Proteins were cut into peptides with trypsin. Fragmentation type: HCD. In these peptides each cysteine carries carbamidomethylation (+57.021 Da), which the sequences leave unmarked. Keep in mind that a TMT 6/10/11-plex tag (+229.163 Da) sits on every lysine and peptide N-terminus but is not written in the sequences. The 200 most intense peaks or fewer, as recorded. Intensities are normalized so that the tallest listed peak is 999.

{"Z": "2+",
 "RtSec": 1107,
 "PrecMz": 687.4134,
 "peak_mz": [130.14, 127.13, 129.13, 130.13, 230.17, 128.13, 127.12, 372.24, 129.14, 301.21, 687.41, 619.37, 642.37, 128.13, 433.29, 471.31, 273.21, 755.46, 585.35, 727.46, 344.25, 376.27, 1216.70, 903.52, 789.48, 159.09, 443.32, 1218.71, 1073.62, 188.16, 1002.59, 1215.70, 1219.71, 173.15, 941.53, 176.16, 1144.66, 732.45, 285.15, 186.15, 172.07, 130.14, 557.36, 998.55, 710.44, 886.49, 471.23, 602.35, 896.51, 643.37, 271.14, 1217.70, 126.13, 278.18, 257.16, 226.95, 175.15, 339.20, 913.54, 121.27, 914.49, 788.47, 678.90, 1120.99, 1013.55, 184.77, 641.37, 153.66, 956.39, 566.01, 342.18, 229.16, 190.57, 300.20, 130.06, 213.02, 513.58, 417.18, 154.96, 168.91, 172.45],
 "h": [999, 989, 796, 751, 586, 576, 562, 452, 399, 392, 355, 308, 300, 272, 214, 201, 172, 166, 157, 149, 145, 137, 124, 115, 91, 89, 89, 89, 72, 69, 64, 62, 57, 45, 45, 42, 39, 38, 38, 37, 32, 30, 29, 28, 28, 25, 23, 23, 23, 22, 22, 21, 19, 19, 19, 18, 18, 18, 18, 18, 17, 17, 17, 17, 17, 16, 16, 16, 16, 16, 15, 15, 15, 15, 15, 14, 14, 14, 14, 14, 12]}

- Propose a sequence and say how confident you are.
  AAVNGLWGK
Certainty: very strong, 99%

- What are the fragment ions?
  376.27 is y1, 433.29 is y2, 619.37 is y3, 732.45 is y4, 789.48 is y5, 903.52 is y6, 1002.59 is y7, 1073.62 is y8, 301.21 is b1, 372.24 is b2, 471.31 is b3, 585.35 is b4, 642.37 is b5, 755.46 is b6, 941.53 is b7, 998.55 is b8, 602.35 is y3-NH3, 886.49 is y6-NH3, 273.21 is a1, 344.25 is a2, 443.32 is a3, 557.36 is a4, 727.46 is a6, 913.54 is a7, 678.90 is precursor-NH3++, 687.41 is precursor++, 172.07 is internal-NG, 271.14 is internal-VNG, 285.15 is internal-AVN, 342.18 is internal-AVNG, 471.23 is internal-NGLW, 159.09 is imm W, 230.17 is whole tag, 126.13 is reporter, 127.12 is reporter, 127.13 is reporter, 128.13 is reporter, 128.13 is reporter, 129.13 is reporter, 129.14 is reporter, 130.13 is reporter, 130.14 is reporter, 130.14 is reporter, 643.37 is b5 isotope

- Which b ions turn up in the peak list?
  b1, b2, b3, b4, b5, b6, b7 and b8.

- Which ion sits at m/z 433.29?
  m/z 433.29: y2, the last 2 residues (GK), charge 1+.

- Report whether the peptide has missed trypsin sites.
  Missed cleavages: none.

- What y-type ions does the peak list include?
  y1, y2, y3, y4, y5, y6, y7 and y8.